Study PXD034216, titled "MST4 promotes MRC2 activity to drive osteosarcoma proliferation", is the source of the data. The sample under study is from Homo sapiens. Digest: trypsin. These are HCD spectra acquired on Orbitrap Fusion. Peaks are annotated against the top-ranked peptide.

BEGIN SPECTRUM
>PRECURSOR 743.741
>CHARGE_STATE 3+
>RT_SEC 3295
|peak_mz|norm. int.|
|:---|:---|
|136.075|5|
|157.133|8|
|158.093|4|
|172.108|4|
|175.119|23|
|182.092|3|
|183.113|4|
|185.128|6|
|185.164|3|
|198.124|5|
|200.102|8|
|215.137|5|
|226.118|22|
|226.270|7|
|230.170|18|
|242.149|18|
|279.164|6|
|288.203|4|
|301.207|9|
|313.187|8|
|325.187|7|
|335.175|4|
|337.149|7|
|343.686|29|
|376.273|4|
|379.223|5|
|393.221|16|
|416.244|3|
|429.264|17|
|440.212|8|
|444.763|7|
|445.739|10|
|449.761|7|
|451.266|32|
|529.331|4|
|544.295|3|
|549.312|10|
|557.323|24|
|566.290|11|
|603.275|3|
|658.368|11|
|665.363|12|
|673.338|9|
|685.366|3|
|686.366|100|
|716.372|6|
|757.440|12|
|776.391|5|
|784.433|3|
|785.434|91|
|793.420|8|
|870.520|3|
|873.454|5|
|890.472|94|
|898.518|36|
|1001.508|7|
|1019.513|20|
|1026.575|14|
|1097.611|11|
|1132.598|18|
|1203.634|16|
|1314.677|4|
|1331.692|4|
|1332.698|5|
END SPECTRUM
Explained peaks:
  175.119 y1 +R
  288.203 y2 +L
  451.266 y3 +Y
  566.290 y4 +D
  665.363 y5 +V
  793.420 y6 +Q
  890.472 y7 +P
  445.739 y7²⁺
  1019.513 y8 +E
  1132.598 y9 +L
  1203.634 y10 +A
  1331.692 y11 +Q
  301.207 b1 +(tmt)-A
  429.264 b2 +Q
  557.323 b3 +Q
  686.366 b4 +E
  785.434 b5 +V
  898.518 b6 +L
  1026.575 b7 +Q
  1097.611 b8 +A
  158.093 y1-NH3
  776.391 y6-NH3
  1001.508 y8-H2O
  1314.677 y11-NH3
  529.331 a3
  658.368 a4
  757.440 a5
  870.520 a6
  157.133 int(AL-CO)
  172.108 int(QA-CO)
  185.128 int(AL)
  198.124 int(PQ-CO)
  200.102 int(QA)
  226.118 int(PQ)
  242.149 int(LQ)
  313.187 int(LQA)
  325.187 int(PQV)
  440.212 int(PQVD)
  603.275 int(PQVDY)
  136.075 imm. Y
  230.170 intact tag
  1332.698 y11 isotope
Leading candidate: (tmt)-AQQEVLQALEPQVDYLR
Estimated probability: 99%
PTMs: a TMT 6/10/11-plex tag on the N-terminus; Formula: C96[13C]4H162N25[15N]O31; Calculated mass: 2228.2004 Da; Bonds covered: 16 of 16; Protein's organism: Homo sapiens; Observed mass: 2228.201 Da